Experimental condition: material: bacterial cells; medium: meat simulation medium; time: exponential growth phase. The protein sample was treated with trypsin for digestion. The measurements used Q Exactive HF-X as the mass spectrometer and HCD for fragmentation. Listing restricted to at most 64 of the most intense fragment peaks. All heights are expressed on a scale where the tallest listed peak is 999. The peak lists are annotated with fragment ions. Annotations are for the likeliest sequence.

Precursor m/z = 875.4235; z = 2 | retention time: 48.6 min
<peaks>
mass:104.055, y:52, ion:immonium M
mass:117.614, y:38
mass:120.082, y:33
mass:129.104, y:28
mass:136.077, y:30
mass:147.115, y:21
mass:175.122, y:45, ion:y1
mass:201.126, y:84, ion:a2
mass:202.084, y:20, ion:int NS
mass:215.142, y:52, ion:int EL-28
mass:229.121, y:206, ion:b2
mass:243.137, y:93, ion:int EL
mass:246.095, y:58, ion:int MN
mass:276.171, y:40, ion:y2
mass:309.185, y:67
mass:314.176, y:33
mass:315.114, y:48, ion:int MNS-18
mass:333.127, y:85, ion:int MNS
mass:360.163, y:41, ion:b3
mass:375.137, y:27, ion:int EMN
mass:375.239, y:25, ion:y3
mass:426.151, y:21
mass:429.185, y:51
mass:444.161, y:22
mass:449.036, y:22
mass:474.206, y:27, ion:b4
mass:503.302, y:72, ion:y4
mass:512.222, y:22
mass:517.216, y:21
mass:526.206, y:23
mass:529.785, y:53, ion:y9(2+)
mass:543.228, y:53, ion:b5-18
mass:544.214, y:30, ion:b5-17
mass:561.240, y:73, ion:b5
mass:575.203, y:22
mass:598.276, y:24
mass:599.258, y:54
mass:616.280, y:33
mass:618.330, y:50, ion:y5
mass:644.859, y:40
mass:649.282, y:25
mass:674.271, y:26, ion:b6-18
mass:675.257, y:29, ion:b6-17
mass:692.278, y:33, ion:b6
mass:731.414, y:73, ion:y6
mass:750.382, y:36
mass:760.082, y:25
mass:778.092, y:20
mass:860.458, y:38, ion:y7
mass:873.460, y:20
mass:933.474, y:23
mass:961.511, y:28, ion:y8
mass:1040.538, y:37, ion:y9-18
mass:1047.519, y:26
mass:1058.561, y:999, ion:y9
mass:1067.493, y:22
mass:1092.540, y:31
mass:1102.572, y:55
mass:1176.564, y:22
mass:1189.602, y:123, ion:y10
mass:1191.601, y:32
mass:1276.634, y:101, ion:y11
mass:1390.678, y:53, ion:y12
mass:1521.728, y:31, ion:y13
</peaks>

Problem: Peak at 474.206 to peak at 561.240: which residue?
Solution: Gap 87.034: serine (S), residue mass 87.032.

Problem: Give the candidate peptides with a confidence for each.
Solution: VEMNSMPTELDQVTR
How sure: 99%

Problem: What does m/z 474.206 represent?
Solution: m/z 474.206 corresponds to b4, i.e. the first 4 residues (VEMN), charge 1+.